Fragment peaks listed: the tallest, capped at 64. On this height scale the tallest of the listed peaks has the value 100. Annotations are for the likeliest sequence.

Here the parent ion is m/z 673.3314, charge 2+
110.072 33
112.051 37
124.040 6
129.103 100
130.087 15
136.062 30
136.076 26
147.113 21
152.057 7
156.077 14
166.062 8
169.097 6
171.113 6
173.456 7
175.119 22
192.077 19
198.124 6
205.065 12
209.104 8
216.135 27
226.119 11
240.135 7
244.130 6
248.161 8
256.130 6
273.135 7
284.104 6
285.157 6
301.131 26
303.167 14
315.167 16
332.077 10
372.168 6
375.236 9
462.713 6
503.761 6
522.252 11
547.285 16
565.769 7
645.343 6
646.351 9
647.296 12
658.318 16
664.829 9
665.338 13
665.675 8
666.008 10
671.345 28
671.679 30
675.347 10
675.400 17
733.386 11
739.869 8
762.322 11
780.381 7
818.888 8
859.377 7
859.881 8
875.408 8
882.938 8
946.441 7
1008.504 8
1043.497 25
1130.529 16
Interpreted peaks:
175.119 y1 +R
647.296 y5
762.322 y6 +D
875.408 y7 +L
1130.529 y10 +SPA
565.769 y10++
216.135 b2 +SK
303.167 b3 +S
946.441 b9
522.252 b10++ +P
198.124 b2-H2O
285.157 b3-H2O
256.130 SPA internal
Leading candidate: SKSPALDSC[Carbamidomethyl]PQR
How sure: 99%
Also possible: n/a
Mods: carbamidomethylation on C9
Formula: C54H92N18O20S
Monoisotopic mass: 1344.6456 Da
Precursor mass error: +2.0 ppm
Cleavages seen: 8 of 11
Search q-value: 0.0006
Residues the ladder does not order: S1-K2, P4-A5, S8-C9

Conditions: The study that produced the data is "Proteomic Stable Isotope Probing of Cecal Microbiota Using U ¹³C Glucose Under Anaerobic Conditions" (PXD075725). Cleavage enzyme: trypsin. Run on Orbitrap Fusion Lumos, fragmented with HCD.